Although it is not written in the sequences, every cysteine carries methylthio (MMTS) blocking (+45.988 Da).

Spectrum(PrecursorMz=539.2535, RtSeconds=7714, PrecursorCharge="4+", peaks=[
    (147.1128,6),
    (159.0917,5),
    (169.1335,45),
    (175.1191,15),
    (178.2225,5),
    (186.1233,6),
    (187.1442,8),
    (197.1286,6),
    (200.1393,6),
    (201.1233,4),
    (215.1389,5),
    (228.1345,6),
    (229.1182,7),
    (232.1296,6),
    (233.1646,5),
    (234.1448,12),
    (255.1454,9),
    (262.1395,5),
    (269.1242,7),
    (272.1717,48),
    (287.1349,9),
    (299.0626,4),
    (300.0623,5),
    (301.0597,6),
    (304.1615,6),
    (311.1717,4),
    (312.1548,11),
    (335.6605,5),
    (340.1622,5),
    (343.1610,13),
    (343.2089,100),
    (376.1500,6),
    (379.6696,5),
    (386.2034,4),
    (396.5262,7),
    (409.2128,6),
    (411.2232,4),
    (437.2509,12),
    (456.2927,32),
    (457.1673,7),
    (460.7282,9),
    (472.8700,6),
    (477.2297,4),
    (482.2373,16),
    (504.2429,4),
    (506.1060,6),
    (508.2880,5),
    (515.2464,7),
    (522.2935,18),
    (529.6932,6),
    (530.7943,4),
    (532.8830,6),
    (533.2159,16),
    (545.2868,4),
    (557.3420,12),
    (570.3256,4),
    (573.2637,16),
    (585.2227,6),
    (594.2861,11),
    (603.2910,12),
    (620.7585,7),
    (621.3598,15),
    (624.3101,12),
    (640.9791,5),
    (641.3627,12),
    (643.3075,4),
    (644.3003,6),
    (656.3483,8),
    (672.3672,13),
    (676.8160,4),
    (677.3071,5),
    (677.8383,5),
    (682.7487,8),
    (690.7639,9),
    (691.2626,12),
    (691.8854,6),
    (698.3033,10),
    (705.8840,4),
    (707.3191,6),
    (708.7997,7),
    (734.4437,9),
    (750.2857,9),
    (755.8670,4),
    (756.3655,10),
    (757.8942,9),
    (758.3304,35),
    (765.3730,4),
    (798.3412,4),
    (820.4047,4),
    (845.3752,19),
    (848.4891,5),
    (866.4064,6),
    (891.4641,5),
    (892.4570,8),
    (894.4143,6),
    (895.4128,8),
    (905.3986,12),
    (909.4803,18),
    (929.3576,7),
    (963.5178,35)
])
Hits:
- AKGEEQDFPVDLEDTIAPR and an aluminium ion in place of three protons (+23.958 Da), position not fixed by the fragments (0.90)
Source protein: DNA topoisomerase 2-alpha (Top2a, Q01320) | Location: 1487-1505 | Taxon: Mus musculus
What each peak is:
ion	m/z
y(1)	175.1191
b(2)	200.1393
y(2)-NH3	255.1454
y(2)	272.1717
y(3)	343.2089
b(7)^2	379.6696
b(4)	386.2034
y(4)	456.2927
b(5)	515.2464
y(5)	557.3420
b(11)^2	620.7585
b(6)	643.3075
y(6)	672.3672
b(7)	758.3304
b(8)	905.3986

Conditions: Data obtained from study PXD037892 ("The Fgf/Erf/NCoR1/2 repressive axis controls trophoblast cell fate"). Sample source (organism): Mus musculus. Sample details: strain: TSGFP trophoblast stem cell line; material: trophoblast stem cells; genotype: Tbl1x-3xFlag overexpression; treatment: PD0325901; dose: 3 µM; extract: anti-FLAG co-immunoprecipitation of nuclear extract, on-bead digest; method: Orbitrap Fusion Lumos. Protein cleavage by trypsin. Fragmentation type: HCD.